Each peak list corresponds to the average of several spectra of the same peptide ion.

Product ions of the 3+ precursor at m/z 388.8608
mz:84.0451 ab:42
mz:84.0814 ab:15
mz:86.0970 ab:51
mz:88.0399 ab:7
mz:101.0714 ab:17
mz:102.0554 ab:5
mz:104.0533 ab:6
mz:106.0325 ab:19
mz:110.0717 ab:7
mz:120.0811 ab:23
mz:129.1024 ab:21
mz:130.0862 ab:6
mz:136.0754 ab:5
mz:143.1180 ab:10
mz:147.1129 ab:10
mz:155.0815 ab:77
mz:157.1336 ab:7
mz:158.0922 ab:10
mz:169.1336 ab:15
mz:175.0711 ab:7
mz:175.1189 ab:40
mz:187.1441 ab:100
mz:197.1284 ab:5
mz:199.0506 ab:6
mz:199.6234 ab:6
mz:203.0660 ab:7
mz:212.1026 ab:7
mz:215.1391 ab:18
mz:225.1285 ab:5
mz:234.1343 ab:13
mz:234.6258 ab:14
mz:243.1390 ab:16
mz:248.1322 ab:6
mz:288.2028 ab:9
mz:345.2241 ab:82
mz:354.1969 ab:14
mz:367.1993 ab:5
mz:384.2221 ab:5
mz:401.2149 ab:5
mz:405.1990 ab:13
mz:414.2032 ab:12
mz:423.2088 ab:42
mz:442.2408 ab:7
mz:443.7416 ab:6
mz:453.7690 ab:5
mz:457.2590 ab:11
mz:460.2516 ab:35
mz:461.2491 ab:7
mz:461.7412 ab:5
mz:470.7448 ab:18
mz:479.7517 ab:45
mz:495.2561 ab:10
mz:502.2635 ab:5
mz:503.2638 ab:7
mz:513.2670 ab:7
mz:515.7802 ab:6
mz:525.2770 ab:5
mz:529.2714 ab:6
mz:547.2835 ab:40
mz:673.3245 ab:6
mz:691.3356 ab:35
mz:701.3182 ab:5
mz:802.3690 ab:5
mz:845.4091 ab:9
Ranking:
- TIAM(cam)GSSDGLR | confident
Mods: carbamidomethylation on M4
Formula: C46H81N15O18S
Order not shown by the fragments: T1-I2, A3-M4, G5-S6
Explained peaks:
175.12  y1
288.20  y2
345.22  y3
460.25  y4
547.28  y5
691.34  y7
215.14  b2
158.09  y1-NH3
442.24  y4-H2O
529.27  y5-H2O
673.32  y7-H2O
197.13  b2-H2O
187.14  a2
175.07  int SS
203.07  int SD
86.10  imm L/I
88.04  imm D
104.05  imm M
461.25  y4 iso1

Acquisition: Organism: Escherichia coli. Fragmentation mode: HCD.